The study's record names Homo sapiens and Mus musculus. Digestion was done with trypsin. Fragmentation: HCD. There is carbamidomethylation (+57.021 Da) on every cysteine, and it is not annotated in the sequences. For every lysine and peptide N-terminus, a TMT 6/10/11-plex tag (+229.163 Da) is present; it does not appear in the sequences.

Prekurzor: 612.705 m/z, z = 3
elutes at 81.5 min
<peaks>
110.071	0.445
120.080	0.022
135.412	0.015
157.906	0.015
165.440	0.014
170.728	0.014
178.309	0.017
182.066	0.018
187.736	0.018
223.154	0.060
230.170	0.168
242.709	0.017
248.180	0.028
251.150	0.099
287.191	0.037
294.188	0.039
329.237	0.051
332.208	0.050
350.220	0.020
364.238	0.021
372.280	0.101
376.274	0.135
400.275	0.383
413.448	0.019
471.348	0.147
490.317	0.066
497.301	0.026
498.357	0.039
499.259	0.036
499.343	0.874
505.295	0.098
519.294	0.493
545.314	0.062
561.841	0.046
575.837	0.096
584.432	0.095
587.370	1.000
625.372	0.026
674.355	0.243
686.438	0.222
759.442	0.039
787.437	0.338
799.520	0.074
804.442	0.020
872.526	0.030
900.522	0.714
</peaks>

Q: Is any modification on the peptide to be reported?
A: No, there is none to report.

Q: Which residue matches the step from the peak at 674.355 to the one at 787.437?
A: The spacing of 113.082 matches leucine or isoleucine (L/I), whose residue mass is 113.084.

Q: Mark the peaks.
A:
y1 376.27
y2 490.32
y3 587.37
y3++ 294.19
y4 686.44
y5 799.52
b1 329.24
b3 545.31
b4 674.36
b5 787.44
b6 900.52
b7++ 519.29
b8++ 575.84
b9++ 625.37
a5 759.44
a6 872.53
LH-CO internal 223.15
LH internal 251.15
HLV internal 350.22
imm H 110.07
intact tag 230.17

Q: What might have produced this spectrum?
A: VTDEILHLVPNK - 0.99

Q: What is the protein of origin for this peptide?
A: Poly(A) polymerase gamma (PAPOLG, Q9BWT3, Homo sapiens), residues 205 to 216 (not unique: other genes encoding it, 1).

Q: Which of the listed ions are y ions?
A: y1, y2, y3, y4 and y5.

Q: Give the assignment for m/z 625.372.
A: The peak at m/z 625.372 is the ion b9++, which here means the first 9 residues (VTDEILHLV), charge 2+.

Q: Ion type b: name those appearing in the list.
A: b1, b3, b4, b5, b6, b7, b8 and b9.